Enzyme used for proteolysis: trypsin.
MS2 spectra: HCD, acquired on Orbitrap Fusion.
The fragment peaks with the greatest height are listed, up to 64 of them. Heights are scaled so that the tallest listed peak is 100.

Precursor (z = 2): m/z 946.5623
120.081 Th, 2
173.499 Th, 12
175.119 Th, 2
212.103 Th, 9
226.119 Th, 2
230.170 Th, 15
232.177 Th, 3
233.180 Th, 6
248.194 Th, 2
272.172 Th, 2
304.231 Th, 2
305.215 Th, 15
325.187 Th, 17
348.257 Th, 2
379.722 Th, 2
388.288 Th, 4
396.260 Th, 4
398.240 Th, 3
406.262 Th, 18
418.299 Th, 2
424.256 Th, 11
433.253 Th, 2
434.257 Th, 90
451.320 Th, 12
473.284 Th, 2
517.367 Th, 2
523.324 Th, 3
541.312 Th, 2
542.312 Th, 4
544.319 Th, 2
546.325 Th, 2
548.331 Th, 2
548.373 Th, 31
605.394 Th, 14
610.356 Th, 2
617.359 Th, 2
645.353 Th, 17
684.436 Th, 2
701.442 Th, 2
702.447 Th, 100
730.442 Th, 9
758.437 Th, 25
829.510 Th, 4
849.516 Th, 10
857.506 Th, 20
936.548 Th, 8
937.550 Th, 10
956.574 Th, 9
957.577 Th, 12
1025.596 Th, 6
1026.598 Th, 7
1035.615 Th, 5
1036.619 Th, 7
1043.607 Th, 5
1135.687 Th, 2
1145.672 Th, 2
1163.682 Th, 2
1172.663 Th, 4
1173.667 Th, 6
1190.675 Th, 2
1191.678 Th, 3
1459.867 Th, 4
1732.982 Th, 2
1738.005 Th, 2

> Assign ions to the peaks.
451.32 y1, 548.37 y2, 605.39 y3, 702.45 y4, 849.52 y5, 936.55 y6, 1035.62 y7, 434.26 b1, 645.35 b3, 758.44 b4, 857.51 b5, 956.57 b6, 1043.61 b7, 1190.68 b8, 684.44 y4-H2O, 1025.60 b7-H2O, 1172.66 b8-H2O, 406.26 a1, 617.36 a3, 730.44 a4, 829.51 a5, 937.55 p-H2O^2, 212.10 int. PN, 325.19 int. PNL, 424.26 int. PNLV, 523.32 int. PNLVV, 610.36 int. PNLVVS, 120.08 immonium F, 305.22 tag ion, 1026.60 b7-H2O iso1, 1191.68 b8 iso1

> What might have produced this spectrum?
[TMTpro]-EPNLVVSFPGPK[TMTpro] 0.99

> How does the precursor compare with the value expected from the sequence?
A theoretical m/z of 946.5605 puts the error at +1.9 ppm.

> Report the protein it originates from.
Autophagy related 2B (Atg2b, F1MAF8), residues 1760 to 1771 (other genes whose proteins hold it: 1).

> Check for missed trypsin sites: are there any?
Zero missed sites.